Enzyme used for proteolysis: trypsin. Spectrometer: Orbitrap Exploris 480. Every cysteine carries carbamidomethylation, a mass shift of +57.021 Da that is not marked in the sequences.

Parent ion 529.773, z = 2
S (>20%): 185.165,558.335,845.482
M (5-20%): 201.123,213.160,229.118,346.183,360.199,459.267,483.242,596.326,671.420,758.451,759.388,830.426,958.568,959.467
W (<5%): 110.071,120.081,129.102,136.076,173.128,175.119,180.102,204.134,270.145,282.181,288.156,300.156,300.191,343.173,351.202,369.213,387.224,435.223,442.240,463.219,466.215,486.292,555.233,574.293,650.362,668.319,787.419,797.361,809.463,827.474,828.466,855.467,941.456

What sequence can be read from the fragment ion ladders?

At charge 2+, a precursor m/z of 529.773 gives a neutral mass of 1057.531 Da.

y series | from C-terminus | start H2O + H+ (19.018):
y1 175.119: +156.101 = R
y? 346.183: +171.064 = a gap that may be G + N (this step gives no order)
y? 483.242: +137.059 = H
y? 596.326: +113.084 = L/I
y? 759.388: +163.062 = Y
y? 830.426: +71.038 = A
y? 959.467: +129.041 = E
Final y -> MH+: 99.07 = V

The b ions, taken from the N-terminus, build up from a proton (1.007):
b2 229.118: +228.111 = a gap that may be D + L/I, or E + V, or M + P (this step gives no order)
b3 300.156: +71.038 = A
b4 463.219: +163.063 = Y

Partial sequence: VEAYLH[gap 171.064]R. I and L are not distinguished.

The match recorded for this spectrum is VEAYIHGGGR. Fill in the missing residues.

171.064 = GGG (calculated 171.064)
Calculated mass 1057.530 Da; observed 1057.531 Da.

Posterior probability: 99%
Explained peaks:
imm H 110.071
imm Y 136.076
y1 175.119
a2 201.123
b2 229.118
b3 300.156
y4 346.183
a4 435.223
b4 463.219
y5-NH3 466.215
y5 483.242
y6 596.326
y7 759.388
y8 830.426
y9-H2O 941.456
y9 959.467